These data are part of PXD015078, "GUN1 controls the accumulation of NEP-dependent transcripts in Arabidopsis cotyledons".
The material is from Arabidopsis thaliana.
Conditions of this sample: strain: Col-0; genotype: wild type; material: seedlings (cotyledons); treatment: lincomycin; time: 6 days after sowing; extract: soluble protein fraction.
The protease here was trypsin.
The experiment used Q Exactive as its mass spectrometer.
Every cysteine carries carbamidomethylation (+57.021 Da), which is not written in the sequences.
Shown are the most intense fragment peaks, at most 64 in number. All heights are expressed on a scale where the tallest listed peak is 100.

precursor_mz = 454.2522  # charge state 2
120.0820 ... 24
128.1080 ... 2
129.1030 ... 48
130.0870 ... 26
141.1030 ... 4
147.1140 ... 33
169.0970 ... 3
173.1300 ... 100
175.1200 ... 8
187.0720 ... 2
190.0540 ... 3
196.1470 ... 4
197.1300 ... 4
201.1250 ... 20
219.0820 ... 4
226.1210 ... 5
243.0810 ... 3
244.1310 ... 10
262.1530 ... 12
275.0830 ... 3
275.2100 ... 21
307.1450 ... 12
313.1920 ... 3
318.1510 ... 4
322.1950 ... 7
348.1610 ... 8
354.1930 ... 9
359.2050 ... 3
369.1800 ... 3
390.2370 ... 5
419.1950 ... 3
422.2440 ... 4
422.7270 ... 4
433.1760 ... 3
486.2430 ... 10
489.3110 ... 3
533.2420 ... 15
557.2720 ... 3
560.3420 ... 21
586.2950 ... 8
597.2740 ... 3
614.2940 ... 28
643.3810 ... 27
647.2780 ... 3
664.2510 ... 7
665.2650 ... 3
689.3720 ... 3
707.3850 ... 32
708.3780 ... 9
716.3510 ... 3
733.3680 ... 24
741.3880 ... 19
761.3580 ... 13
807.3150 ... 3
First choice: SIM(+15.99)AVDKK [firm]
Modifications: oxidation on M3
Molecular formula: C38H70N10O13S
Theoretical neutral mass: 906.4845 Da
Share of listed intensity explained: 60%
Peak annotations:
120.0820 ... 24 ?
128.1080 ... 2 ?
129.1030 ... 48 y1-H2O
130.0870 ... 26 y1-NH3
141.1030 ... 4 ?
147.1140 ... 33 y1
169.0970 ... 3 ?
173.1300 ... 100 a2
175.1200 ... 8 ?
187.0720 ... 2 ?
190.0540 ... 3 ?
196.1470 ... 4 ?
197.1300 ... 4 ?
201.1250 ... 20 b2
219.0820 ... 4 int M(+15.99)A
226.1210 ... 5 ?
243.0810 ... 3 ?
244.1310 ... 10 int DK
262.1530 ... 12 ?
275.0830 ... 3 ?
275.2100 ... 21 y2
307.1450 ... 12 ?
313.1920 ... 3 ?
318.1510 ... 4 int M(+15.99)AV
322.1950 ... 7 y6-CH4SO++
348.1610 ... 8 b3
354.1930 ... 9 y6++
359.2050 ... 3 ?
369.1800 ... 3 ?
390.2370 ... 5 y3
419.1950 ... 3 b4
422.2440 ... 4 ?
422.7270 ... 4 ?
433.1760 ... 3 int M(+15.99)AVD
486.2430 ... 10 ?
489.3110 ... 3 y4
533.2420 ... 15 ?
557.2720 ... 3 ?
560.3420 ... 21 y5
586.2950 ... 8 ?
597.2740 ... 3 ?
614.2940 ... 28 ?
643.3810 ... 27 y6-CH4SO
647.2780 ... 3 ?
664.2510 ... 7 ?
665.2650 ... 3 ?
689.3720 ... 3 y6-H2O
707.3850 ... 32 y6
708.3780 ... 9 ?
716.3510 ... 3 ?
733.3680 ... 24 ?
741.3880 ... 19 ?
761.3580 ... 13 ?
807.3150 ... 3 ?